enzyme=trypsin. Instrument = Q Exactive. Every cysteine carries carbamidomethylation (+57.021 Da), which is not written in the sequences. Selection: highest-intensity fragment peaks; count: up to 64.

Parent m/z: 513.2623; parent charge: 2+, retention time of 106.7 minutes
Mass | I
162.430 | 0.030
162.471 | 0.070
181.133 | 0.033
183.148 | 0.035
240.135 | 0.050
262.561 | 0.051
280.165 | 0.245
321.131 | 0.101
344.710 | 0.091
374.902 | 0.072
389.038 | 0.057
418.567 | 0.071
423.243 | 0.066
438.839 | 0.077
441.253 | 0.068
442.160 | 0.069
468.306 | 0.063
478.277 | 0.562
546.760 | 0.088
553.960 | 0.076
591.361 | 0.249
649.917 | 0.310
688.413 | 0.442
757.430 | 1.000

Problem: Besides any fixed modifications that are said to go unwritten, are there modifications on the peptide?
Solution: Yes, record phosphorylation on S3.

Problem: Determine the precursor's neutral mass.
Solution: Neutral mass: 1024.510 Da; formula: (m/z − 1.00728) × 2.

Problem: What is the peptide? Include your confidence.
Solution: GIS[Phospho]PIVFGR
Estimated probability: 99%
Other contenders: -

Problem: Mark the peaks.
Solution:
- b3-H3PO4, 240.135
- y6++, 344.710
- y4, 478.277
- y5, 591.361
- y6, 688.413
- y7-H3PO4, 757.430